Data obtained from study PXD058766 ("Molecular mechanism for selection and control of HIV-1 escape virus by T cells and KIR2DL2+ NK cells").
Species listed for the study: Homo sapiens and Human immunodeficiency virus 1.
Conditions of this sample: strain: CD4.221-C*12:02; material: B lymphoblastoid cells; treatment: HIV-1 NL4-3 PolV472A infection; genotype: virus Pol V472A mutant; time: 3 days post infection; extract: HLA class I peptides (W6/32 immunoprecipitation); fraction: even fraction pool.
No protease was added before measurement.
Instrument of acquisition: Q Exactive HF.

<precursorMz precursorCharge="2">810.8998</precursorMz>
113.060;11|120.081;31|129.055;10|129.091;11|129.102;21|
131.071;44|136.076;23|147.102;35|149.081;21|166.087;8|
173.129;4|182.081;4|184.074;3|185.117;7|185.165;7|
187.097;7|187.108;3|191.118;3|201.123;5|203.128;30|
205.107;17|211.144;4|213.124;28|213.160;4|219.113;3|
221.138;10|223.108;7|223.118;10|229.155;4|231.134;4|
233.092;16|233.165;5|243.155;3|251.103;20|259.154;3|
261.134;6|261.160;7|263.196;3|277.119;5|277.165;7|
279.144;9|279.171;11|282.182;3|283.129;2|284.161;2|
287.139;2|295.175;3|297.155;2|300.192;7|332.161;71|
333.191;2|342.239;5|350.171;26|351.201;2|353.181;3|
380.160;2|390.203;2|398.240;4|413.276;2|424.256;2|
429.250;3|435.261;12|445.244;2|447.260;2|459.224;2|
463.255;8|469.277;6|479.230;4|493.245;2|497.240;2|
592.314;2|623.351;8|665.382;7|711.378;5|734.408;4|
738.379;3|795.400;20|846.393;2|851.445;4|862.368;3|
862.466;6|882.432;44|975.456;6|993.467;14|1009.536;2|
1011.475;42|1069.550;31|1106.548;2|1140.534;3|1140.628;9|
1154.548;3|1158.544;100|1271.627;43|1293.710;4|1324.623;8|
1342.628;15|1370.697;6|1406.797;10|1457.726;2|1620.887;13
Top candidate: YSVIFESGDRTSIF (prob. 99%)
Modified residues: none; Chemical formula: C74H109N17O24; Precursor mass error: +1.2 ppm; Intensity explained: 55%; Protein's organism: Homo sapiens; Order not shown by the fragments: T11-S12
Fragment matches:
120.081,imm(F)
136.076,imm(Y)
166.087,y1
173.129,int SI-28
185.165,int VI-28
187.108,int SV
201.123,int SI
213.160,int VI
223.108,a2
233.092,b2-18
251.103,b2
261.160,y2-18
277.119,int FE
279.171,y2
282.182,int SVI-18
300.192,int SVI
332.161,b3-18
350.171,b3
390.203,int IFE
435.261,a4
445.244,b4-18
447.260,int SVIF
463.255,b4
497.240,y9-18(2+)
592.314,b5-18
623.351,y5
738.379,y6
795.400,y7
882.432,y8
993.467,y9-18
1011.475,y9
1140.534,y10-18
1154.548,b10
1158.544,y10
1271.627,y11
1324.623,b12-18
1342.628,b12
1370.697,y12
1457.726,y13